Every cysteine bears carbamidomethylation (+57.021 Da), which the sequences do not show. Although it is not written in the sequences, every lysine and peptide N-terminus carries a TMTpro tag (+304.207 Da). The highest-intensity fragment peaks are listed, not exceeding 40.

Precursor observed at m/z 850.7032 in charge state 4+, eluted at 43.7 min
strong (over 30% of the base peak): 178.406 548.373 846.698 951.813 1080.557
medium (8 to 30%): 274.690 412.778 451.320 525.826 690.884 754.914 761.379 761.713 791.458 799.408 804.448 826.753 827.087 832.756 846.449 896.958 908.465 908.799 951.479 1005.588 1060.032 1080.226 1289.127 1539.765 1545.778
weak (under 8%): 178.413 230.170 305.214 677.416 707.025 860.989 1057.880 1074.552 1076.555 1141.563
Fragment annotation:
y1 +K 451.320
y2 +P 548.373
y2^2 274.690
y3 +E 677.416
y4 +N 791.458
y6 +TL 1005.588
y12^2 896.958
b2^2 +SK 412.778
b4^2 +PE 525.826
b7^2 +SNE 690.884
b8^2 +Q 754.914
b9^2 +V 804.448
b10^2 +L 860.989
b13^2 +SCE[+21.9819] 1060.032
b14^2 +Y 1141.563
precursor-NH3^4 846.449
intact tag 305.214
precursor-NH3^4 13C 846.698
Top candidate: SKPESNEQVLSCEYITLNEPK plus a sodium ion in place of a proton (+21.982 Da), site not determined (strong, 90%)
Neutral mass: 3398.784 Da

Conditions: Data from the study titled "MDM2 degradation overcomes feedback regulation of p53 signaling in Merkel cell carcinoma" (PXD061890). Taxonomy: Homo sapiens. Protein cleavage by trypsin. Spectra were recorded on Orbitrap Fusion Lumos using HCD fragmentation.